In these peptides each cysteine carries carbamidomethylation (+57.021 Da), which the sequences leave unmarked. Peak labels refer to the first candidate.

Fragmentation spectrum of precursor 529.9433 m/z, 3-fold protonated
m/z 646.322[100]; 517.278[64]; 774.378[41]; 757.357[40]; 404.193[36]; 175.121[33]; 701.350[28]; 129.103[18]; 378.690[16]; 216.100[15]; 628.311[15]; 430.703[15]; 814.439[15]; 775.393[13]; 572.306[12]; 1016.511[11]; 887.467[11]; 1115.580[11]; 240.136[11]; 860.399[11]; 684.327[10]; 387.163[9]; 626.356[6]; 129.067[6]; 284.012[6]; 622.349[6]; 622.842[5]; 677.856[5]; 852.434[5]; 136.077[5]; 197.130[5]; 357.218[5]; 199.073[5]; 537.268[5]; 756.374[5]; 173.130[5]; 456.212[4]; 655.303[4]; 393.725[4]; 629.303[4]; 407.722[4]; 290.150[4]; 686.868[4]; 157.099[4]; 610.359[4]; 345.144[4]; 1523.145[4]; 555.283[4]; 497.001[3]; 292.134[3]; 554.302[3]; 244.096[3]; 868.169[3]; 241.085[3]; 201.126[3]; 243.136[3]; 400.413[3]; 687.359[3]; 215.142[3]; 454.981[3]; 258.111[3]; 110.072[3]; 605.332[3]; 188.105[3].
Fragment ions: y1 at 175.121; a2 at 188.105; b2-NH3 at 199.073; internal EL-CO at 215.142; b2 at 216.100; internal EL at 243.136; internal NE at 244.096; internal QE at 258.111; y2 at 290.150; b3 at 345.144; internal EKV at 357.218; y6-H2O++ at 378.690; y3-NH3 at 387.163; y3 at 404.193; b7++ at 407.722; b4-NH3 at 456.212; y4 at 517.278; b5-H2O at 554.302; b5-NH3 at 555.283; b5 at 572.306; y5-H2O at 628.311; y5 at 646.322; y11-H2O++ at 677.856; b6-NH3 at 684.327; y11++ at 686.868; b6 at 701.350; y6-H2O at 756.374; y6-NH3 at 757.357; y6 at 774.378; b7 at 814.439; y7 at 887.467; y8 at 1016.511; y9 at 1115.580
Possible sequences:
#1 TNEKVELQELNDR, probability 90%
PTMs: none | Elemental formula: C65H110N20O26 | Precursor mass error: +11.4 ppm | Bonds covered: 11 of 12 | Neutral mass: 1586.808 Da | Order not shown by the fragments: T1-N2

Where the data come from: The sample was sourced from Homo sapiens. The protein sample was treated with trypsin for digestion. These are HCD spectra.